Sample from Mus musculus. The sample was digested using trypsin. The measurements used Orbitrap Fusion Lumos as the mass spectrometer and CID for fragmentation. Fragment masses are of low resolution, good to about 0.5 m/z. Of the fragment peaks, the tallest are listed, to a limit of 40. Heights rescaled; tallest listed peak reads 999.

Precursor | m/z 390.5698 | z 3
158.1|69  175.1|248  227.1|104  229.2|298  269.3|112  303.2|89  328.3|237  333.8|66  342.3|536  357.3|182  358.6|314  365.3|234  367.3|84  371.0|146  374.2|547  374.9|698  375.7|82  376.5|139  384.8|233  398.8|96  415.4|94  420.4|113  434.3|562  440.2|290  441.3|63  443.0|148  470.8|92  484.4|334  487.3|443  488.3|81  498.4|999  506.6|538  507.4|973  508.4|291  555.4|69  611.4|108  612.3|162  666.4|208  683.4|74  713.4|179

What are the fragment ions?
175.1 y1 +R, 303.2 y2 +Q, 374.2 y3 +A, 487.3 y4 +I, 713.4 y6 +PE, 229.2 b2++ +[TMT6plex]-AR, 683.4 b4 +PE, 342.3 b4++, 398.8 b5++ +I, 434.3 b6++ +A, 498.4 b7++ +Q, 158.1 y1-NH3, 440.2 b2-NH3, 357.3 y6++ or y3-NH3, 384.8 p-H2O+++, 441.3 b2-NH3 13C, 488.3 y4 13C

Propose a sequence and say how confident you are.
[TMT6plex]-ARPEIAQR
Posterior probability: 0.99

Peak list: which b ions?
b2, b4, b5, b6 and b7.

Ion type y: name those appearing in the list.
y1, y2, y3, y4 and y6.

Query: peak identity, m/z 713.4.
The annotation at m/z 713.4 is y6, which stands for the last 6 residues (PEIAQR), charge 1+.

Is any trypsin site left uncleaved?
No missed cleavages.